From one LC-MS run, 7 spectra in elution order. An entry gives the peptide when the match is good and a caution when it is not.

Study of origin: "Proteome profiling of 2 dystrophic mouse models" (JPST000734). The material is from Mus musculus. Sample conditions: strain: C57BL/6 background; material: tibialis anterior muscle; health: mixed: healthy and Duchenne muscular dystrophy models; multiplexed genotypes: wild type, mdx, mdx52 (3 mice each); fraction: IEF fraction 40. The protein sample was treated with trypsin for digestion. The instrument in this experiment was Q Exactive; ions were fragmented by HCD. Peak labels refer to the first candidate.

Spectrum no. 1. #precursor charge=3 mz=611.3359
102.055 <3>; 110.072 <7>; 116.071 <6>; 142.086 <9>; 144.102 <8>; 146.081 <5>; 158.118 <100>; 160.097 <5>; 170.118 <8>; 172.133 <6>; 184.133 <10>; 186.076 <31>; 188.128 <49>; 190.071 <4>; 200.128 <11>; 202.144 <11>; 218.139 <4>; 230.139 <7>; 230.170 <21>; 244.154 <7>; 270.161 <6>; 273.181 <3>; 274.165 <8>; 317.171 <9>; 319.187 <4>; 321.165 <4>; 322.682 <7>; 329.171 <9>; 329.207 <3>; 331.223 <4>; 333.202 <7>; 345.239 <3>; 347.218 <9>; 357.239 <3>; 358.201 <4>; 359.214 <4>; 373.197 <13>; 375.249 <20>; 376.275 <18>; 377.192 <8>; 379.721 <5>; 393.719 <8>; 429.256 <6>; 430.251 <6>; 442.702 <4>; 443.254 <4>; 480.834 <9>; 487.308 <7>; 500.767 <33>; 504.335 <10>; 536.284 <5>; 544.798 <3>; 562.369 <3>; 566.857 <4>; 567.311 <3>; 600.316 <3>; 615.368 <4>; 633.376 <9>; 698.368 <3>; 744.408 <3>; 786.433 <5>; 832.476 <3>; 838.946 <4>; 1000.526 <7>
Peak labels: 376.275 -> y1 +K[TMT6plex]; 504.335 -> y2 +Q; 633.376 -> y3 +Q[Deamidated]; 832.476 -> y5 +AQ; 322.682 -> b3^2 +[TMT6plex]-REE; 358.201 -> b4^2 +A; 786.433 -> b5 +A; 393.719 -> b5^2; 443.254 -> b6^2 +V; 1000.526 -> b7 +D; 500.767 -> b7^2; 536.284 -> b8^2 +A; 600.316 -> b9^2 +Q; 487.308 -> y2-17; 615.368 -> y3-18; 744.408 -> y4-17; 698.368 -> b4-17; 102.055 -> imm(E); 230.170 -> tag ion
Sequence: [TMT6plex]-REEAAVDAQQ[Deamidated]QK[TMT6plex]
Probability: 98%
Modified residues: a TMT 6/10/11-plex tag on the N-terminus, deamidation on Q10 and a TMT 6/10/11-plex tag on K12 | Species: Mus musculus | Neutral mass: 1830.986 Da

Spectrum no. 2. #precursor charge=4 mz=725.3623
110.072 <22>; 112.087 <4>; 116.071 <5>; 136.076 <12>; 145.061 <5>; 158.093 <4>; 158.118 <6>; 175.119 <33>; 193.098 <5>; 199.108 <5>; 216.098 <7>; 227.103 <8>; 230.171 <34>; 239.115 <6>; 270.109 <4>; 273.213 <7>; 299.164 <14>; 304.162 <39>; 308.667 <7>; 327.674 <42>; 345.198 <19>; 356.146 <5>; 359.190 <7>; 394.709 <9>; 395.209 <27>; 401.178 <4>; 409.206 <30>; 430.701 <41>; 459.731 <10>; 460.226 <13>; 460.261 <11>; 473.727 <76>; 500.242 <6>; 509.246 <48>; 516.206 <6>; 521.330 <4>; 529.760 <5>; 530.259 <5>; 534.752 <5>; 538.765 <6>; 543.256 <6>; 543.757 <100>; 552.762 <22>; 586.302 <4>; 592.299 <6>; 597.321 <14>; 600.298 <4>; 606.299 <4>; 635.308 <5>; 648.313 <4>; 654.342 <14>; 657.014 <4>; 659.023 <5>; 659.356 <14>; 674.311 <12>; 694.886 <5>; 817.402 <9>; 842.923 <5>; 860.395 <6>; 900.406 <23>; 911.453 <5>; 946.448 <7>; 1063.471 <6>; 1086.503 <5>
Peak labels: 175.119 -> y1 +R; 304.162 -> y2 +E; 530.259 -> y4 +PE; 674.311 -> y6 +GS; 900.406 -> y8 +PE; 1063.471 -> y9 +Y; 842.923 -> y12^2 +TYK[TMT6plex]; 911.453 -> y13^2 +H; 345.198 -> b1 +[TMT6plex]-D; 460.226 -> b2 +D; 308.667 -> b3^2 +R; 860.395 -> b5 +ED; 430.701 -> b5^2; 606.299 -> b8^2 +ITH; 158.093 -> y1-17; 648.313 -> b9-17^2; 356.146 -> int PEE; 401.178 -> int DRE; 516.206 -> int DRED; 110.072 -> imm(H); 112.087 -> imm(R-17); 136.076 -> imm(Y); 230.171 -> tag ion
Sequence: [TMT6plex]-DDREDITHTYK[TMT6plex]YPEGSPEER picked at isotope +3
Probability: 99%
Modified residues: a TMT 6/10/11-plex tag on the N-terminus and a TMT 6/10/11-plex tag on K11 | Species: Mus musculus | Neutral mass: 2897.420 Da (M+3 peak)

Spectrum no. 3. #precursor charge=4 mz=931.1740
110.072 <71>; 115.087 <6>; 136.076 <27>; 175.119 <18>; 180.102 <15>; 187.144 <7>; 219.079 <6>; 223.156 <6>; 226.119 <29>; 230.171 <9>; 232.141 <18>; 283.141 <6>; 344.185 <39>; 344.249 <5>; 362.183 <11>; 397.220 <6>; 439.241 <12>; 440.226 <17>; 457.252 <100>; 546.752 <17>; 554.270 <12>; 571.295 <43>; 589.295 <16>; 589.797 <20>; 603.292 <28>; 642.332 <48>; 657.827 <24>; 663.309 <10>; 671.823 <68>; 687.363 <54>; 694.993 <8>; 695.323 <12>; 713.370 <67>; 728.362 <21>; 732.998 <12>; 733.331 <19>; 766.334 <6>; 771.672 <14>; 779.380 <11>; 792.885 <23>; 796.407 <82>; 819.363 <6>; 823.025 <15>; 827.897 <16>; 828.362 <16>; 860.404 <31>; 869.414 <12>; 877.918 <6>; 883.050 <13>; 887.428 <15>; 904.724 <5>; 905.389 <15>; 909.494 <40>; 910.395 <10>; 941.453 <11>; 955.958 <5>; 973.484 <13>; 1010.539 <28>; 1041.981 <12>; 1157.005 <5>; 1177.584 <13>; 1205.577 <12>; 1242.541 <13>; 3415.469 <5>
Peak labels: 175.119 -> y1 +R; 232.141 -> y2 +G; 457.252 -> y4 +PQ; 571.295 -> y5 +N; 642.332 -> y6 +A; 713.370 -> y7 +A; 860.404 -> y8 +M[Oxidation]; 973.484 -> y9 +I; 687.363 -> b4; 344.185 -> b4^2; 546.752 -> b8^2; 1205.577 -> b9 +L; 603.292 -> b9^2; 671.823 -> b10^2 +H; 728.362 -> b11^2 +I; 792.885 -> b12^2 +E; 732.998 -> b18^3; 828.362 -> b21^3 +DGN; 439.241 -> y4-18; 440.226 -> y4-17; 554.270 -> y5-17; 796.407 -> y8-64; 909.494 -> y9-64; 1010.539 -> y10-64; 663.309 -> b10-17^2; 877.918 -> b14-18^2; 1177.584 -> a9; 219.079 -> int M[Oxidation]A; 226.119 -> int PQ; 283.141 -> int ANP; 110.072 -> imm(H); 136.076 -> imm(Y); 230.171 -> tag ion; 733.331 -> b18^3 13C
Sequence: [TMT6plex]-REGDGTC[Carbamidomethyl]SLHIESTHGDDDGNYTIM[Oxidation]AANPQGR picked at isotope +2
Probability: 90%
Not ruled out: [TMT6plex]-REGDGTC[Carbamidomethyl]SLHIESTHGDDDGN[Deamidated]YTIM[Oxidation]AANPQGR picked at isotope +1 (prob. 5%)
Deamidation and a 13C precursor both add about 1 Da.
Modified residues: a TMT 6/10/11-plex tag on the N-terminus, carbamidomethylation on C7 and oxidation on M25 | Species: Mus musculus | Neutral mass: 3720.667 Da (M+2 peak)

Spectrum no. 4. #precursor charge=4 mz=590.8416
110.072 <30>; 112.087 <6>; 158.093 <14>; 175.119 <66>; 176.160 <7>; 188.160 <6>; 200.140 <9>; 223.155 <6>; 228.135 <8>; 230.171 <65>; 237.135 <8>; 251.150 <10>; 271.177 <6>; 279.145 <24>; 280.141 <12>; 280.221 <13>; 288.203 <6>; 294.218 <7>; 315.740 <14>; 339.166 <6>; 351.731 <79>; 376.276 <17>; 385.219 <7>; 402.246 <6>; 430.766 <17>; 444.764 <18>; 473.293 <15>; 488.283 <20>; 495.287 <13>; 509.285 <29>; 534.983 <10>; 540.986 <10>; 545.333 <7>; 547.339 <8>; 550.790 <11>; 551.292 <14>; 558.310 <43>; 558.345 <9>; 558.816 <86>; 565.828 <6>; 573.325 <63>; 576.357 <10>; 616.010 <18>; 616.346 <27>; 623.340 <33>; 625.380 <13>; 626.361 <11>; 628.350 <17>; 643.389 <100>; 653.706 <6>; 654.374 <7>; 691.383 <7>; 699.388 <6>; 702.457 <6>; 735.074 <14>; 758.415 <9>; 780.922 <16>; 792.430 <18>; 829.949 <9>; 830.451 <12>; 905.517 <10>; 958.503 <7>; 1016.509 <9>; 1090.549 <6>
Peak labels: 175.119 -> y1 +R; 288.203 -> y2 +I; 402.246 -> y3 +N; 643.389 -> y5 +QI; 758.415 -> y6 +N[Deamidated]; 558.345 -> y7^2 +K[TMT6plex]; 829.949 -> y12^2; 294.218 -> b1^2 +[TMT6plex]-K[TMT6plex]; 702.457 -> b2 +D; 351.731 -> b2^2; 444.764 -> b4^2 +GE; 509.285 -> b5^2 +E; 565.828 -> b6^2 +I; 623.340 -> b7^2 +D; 534.983 -> b8^3 +K[TMT6plex]; 573.325 -> b9^3 +N[Deamidated]; 616.010 -> b10^3 +Q; 653.706 -> b11^3 +I; 158.093 -> y1-17; 271.177 -> y2-17; 385.219 -> y3-17; 626.361 -> y5-17; 792.430 -> y11-18^2; 200.140 -> int IN-28; 228.135 -> int IN; 473.293 -> int DK[TMT6plex]; 112.087 -> imm(R-17); 230.171 -> tag ion; 616.346 -> b10^3 13C; 830.451 -> y12^2 13C
Sequence: [TMT6plex]-K[TMT6plex]DGEEIDK[TMT6plex]N[Deamidated]QINIR
Probability: 99%
Modified residues: a TMT 6/10/11-plex tag on the N-terminus, a TMT 6/10/11-plex tag on K1, a TMT 6/10/11-plex tag on K8 and deamidation on N9 | Species: Mus musculus | Neutral mass: 2359.337 Da

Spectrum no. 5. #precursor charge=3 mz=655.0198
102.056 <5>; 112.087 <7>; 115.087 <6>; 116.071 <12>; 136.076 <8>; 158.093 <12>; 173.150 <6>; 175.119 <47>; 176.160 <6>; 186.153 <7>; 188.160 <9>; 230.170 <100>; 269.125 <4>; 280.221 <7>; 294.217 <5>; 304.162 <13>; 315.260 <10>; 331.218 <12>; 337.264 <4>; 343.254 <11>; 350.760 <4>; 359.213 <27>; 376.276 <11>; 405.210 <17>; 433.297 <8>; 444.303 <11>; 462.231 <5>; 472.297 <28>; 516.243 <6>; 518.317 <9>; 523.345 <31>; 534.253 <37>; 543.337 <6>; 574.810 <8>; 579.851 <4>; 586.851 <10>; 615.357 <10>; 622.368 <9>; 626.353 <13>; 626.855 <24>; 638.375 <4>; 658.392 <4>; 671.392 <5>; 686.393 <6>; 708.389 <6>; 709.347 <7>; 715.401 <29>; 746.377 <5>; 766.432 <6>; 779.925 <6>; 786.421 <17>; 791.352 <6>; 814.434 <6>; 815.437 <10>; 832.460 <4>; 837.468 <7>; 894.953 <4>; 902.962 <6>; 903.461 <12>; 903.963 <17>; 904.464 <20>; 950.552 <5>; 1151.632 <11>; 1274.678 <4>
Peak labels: 175.119 -> y1 +R; 405.210 -> y3 +SE[Methyl]; 534.253 -> y4 +E; 791.352 -> y7 +AAD; 574.810 -> y8^2 +K[TMT6plex]; 746.377 -> y11^2 +E[Methyl]AE; 343.254 -> b1 +[TMT6plex]-L; 472.297 -> b2 +E; 615.357 -> b3 +E[Methyl]; 686.393 -> b4 +A; 815.437 -> b5 +E; 586.851 -> b6^2 +K[TMT6plex]; 622.368 -> b7^2 +A; 715.401 -> b9^2 +AD; 779.925 -> b10^2 +E; 158.093 -> y1-17; 516.243 -> y4-18; 814.434 -> b11-18^2; 315.260 -> a1; 444.303 -> a2; 102.056 -> imm(E); 112.087 -> imm(R-17); 230.170 -> tag ion
Sequence: [TMT6plex]-LEE[Methyl]AEK[TMT6plex]AADESE[Methyl]R
Probability: 80%
Not ruled out: [TMT6plex]-LEE[Methyl]AEK[TMT6plex]AADE[Methyl]SER (prob. 10%)
The peaks do not settle the modification site.
Neutral mass: 1962.038 Da

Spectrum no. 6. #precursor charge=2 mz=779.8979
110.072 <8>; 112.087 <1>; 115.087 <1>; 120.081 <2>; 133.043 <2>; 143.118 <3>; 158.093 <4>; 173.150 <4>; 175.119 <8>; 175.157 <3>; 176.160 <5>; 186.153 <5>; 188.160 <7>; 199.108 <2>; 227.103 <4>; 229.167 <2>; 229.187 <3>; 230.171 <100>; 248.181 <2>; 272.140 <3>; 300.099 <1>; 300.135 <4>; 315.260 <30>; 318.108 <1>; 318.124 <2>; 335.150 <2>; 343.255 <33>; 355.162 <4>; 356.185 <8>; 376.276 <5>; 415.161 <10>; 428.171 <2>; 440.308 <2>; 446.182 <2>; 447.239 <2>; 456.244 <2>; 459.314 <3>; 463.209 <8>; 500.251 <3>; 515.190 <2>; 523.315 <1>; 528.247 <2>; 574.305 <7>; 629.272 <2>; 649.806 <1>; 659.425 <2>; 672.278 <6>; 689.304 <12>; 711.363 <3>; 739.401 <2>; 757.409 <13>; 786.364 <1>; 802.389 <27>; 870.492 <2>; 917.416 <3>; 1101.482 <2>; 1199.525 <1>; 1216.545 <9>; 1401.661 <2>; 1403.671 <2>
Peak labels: 175.119 -> y1 +R; 335.150 -> y2 +C[Carbamidomethyl]; 463.209 -> y3 +Q; 689.304 -> y5 +PE; 802.389 -> y6 +I; 917.416 -> y7 +D; 1216.545 -> y9 +PW[Oxidation]; 343.255 -> b1 +[TMT6plex]-L; 440.308 -> b2 +P; 757.409 -> b4 +W[Oxidation]D; 870.492 -> b5 +I; 158.093 -> y1-17; 318.124 -> y2-17; 446.182 -> y3-17; 672.278 -> y5-17; 1101.482 -> y8-18; 1199.525 -> y9-17; 739.401 -> b4-18; 315.260 -> a1; 199.108 -> int PE-28; 227.103 -> int PE; 272.140 -> int PW[Oxidation]-28; 300.135 -> int PW[Oxidation]; 318.108 -> int W[Oxidation]D; 355.162 -> int PEQ; 415.161 -> int PW[Oxidation]D; 515.190 -> int PEQC[Carbamidomethyl]; 528.247 -> int PW[Oxidation]DI; 112.087 -> imm(R-17); 133.043 -> imm(C(cam)); 230.171 -> tag ion
Sequence: [TMT6plex]-LPW[Oxidation]DIPEQC[Carbamidomethyl]R
Probability: 75%
Neutral mass: 1557.781 Da

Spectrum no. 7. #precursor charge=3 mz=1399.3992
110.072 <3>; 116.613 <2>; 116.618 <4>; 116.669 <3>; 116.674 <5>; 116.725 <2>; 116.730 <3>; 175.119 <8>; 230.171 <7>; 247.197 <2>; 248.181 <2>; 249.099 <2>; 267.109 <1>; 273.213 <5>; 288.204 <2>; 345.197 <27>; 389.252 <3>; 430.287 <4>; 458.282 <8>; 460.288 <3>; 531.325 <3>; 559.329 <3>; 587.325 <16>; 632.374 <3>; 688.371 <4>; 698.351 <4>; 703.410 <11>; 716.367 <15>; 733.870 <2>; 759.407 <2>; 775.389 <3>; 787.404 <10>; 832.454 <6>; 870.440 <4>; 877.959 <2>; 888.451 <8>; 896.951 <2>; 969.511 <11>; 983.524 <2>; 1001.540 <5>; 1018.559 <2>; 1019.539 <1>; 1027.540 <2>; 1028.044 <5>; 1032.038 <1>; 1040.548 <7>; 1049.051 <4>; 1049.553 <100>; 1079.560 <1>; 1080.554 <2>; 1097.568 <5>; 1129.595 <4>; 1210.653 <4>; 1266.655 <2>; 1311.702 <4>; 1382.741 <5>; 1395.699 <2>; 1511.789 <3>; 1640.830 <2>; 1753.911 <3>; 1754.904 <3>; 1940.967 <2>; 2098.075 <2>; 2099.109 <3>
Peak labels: 1382.741 -> y10; 1049.051 -> y16^2; 458.282 -> b2 +[TMT6plex]-VE; 559.329 -> b3 +T; 1129.595 -> b9; 1511.789 -> b13; 2098.075 -> b19; 430.287 -> a2; 531.325 -> a3; 230.171 -> tag ion; 1049.553 -> y16^2 13C
Sequence: [TMT6plex]-VETPTTPSSPSTPTFAPAVC[Carbamidomethyl]LLAPC[Carbamidomethyl]YLTGDSVRDK[TMT6plex] picked at isotope +2
Probability: 60%
Not ruled out: [TMT6plex]-QPVHLASELPSGRLFHAAAVISDAMYIFGGTVDNNIR (prob. 5%)
Another sequence also explains some of the peaks.
Neutral mass: 4195.176 Da (M+2 peak)